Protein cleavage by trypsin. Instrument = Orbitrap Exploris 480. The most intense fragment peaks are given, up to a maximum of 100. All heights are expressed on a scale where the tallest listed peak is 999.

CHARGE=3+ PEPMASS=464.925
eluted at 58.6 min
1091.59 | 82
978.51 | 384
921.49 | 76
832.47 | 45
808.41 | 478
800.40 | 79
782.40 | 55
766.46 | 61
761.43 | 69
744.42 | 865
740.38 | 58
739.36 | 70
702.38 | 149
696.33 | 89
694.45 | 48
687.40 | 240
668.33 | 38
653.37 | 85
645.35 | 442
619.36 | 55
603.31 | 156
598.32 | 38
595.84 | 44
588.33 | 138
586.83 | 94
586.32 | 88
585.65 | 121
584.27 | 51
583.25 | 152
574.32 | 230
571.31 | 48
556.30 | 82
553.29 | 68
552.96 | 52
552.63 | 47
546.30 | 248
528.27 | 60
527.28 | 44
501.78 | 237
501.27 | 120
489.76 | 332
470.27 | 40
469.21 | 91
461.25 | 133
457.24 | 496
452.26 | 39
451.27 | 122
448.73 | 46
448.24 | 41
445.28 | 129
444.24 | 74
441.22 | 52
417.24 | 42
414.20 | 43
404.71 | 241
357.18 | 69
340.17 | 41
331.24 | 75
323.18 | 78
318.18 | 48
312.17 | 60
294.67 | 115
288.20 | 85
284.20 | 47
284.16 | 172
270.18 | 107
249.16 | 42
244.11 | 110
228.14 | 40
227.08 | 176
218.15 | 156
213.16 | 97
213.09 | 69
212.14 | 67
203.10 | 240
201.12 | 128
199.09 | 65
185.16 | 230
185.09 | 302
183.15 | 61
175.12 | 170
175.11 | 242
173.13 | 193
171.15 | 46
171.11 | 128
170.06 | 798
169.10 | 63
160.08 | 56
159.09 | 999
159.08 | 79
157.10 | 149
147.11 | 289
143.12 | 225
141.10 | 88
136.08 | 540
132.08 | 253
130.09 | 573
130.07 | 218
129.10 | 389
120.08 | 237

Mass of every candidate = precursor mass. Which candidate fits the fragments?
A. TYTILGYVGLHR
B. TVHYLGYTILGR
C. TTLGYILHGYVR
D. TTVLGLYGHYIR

D, which is TTVLGLYGHYIR. The counts of b and y ions that match are 3 for A, 2 for B, 4 for C and 18 for D.

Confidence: 99%
Peak identities: imm Y (136.08), a2 (175.11), y1 (175.12), b2-H2O (185.09), b2 (203.10), int VLG (270.18), b3-H2O (284.16), int LGL (284.20), y2 (288.20), y4 2+ (294.67), y5 2+ (323.18), y6 2+ (404.71), y3 (451.27), y7 2+ (461.25), y8 2+ (489.76), y9 2+ (546.30), b10 2+ (553.29), y4 (588.33), y10 2+ (595.84), y5 (645.35), y6 (808.41), y7 (921.49), y8 (978.51), y9 (1091.59)